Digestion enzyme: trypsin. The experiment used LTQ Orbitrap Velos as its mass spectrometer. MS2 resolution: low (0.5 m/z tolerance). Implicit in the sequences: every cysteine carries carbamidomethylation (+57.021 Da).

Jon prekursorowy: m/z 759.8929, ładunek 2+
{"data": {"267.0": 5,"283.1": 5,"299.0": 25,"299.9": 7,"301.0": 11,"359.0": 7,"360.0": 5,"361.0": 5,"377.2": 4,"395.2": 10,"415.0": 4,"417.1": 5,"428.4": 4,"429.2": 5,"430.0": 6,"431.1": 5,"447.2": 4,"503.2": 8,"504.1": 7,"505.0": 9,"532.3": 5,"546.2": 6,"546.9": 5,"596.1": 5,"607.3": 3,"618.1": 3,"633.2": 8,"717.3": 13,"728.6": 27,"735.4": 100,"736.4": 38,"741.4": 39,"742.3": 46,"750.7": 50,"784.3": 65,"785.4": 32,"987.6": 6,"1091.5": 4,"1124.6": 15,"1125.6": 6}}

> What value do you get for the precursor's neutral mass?
1517.771 Da, which is the difference m/z − 1.00728 multiplied by 2.

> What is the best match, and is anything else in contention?
R(+10)VEHHDHAVVSGR(+10)
Assignment confidence: very strong
Next best: none in contention

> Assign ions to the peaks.
m/z 428.4: y4
m/z 735.4: y7 +HAV
m/z 987.6: y9 +HD
m/z 1124.6: y10 +H
m/z 395.2: b3 +R(+10)VE
m/z 532.3: b4 +H
m/z 784.3: b6 +HD
m/z 1091.5: b9 +HAV
m/z 546.2: b9 2+
m/z 717.3: y7-H2O
m/z 377.2: b3-H2O
m/z 750.7: parent-H2O 2+
m/z 736.4: y7 isotope
m/z 785.4: b6 isotope
m/z 1125.6: y10 isotope